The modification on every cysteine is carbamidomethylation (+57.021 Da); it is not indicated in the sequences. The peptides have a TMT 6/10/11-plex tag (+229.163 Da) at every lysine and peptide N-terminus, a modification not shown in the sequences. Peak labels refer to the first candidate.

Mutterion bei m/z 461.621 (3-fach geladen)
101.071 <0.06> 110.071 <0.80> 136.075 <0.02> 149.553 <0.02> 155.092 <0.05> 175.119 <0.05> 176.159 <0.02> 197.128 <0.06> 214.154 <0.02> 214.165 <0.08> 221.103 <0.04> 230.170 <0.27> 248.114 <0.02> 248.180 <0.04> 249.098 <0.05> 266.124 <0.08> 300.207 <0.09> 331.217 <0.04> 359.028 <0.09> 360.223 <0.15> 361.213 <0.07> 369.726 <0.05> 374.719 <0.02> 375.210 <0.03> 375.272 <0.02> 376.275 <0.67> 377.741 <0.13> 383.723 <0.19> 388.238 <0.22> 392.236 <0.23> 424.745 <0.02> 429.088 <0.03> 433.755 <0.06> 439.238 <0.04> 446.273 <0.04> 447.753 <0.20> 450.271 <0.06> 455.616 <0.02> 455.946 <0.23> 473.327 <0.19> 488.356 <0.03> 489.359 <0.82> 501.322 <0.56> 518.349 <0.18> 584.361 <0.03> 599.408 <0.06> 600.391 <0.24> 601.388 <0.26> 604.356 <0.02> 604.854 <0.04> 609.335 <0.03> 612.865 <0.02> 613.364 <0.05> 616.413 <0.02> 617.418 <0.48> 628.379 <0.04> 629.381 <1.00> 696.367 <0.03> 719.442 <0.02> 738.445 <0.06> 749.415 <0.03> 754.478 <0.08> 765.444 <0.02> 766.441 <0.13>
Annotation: 101.071 imm. Q | 110.071 imm. H | 230.170 tag ion | 266.124 int(QH) | 331.217 b1 | 374.719 b5-H2O++ | 375.210 b5-NH3++ | 376.275 y1 | 377.741 y4++ | 383.723 b5++ | 388.238 b2 | 439.238 b6-NH3++ | 447.753 b6++ | 455.616 p-H2O+++ | 455.946 p-NH3+++ | 473.327 a3 | 489.359 y2 | 501.322 b3 | 599.408 y3-H2O | 600.391 y3-NH3 | 601.388 a4 | 617.418 y3 | 629.381 b4 | 738.445 a5 | 749.415 b5-NH3 | 754.478 y4 | 766.441 b5
Ranking:
  TGLQHQIK - almost certain
Mods: only the fixed ones
Elemental formula: C56[13C]8H109N15[15N]2O16
Calculated monoisotopic mass: 1381.8447 Da
Source protein: Reductase-like protein (CTHT_0041900, G0SAD6)
Protein positions: 91-98
Measured neutral mass: 1381.841 Da
Order not fixed by the main ion series: none

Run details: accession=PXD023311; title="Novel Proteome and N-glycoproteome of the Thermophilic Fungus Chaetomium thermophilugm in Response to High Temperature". The biological material was derived from Thermochaetoides thermophila. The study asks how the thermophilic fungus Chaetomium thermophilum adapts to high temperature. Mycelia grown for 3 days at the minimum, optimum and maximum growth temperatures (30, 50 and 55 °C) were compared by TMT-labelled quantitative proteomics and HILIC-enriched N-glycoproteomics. Experimental condition: strain: CGMCC 3.17990; material: mycelium; medium: CCM medium; time: 3 days growth; temperature: 30, 50 and 55 °C mixed in one TMT set; fraction: 17. The protein sample was treated with trypsin for digestion. How were the spectra acquired? On Q Exactive Plus, using HCD.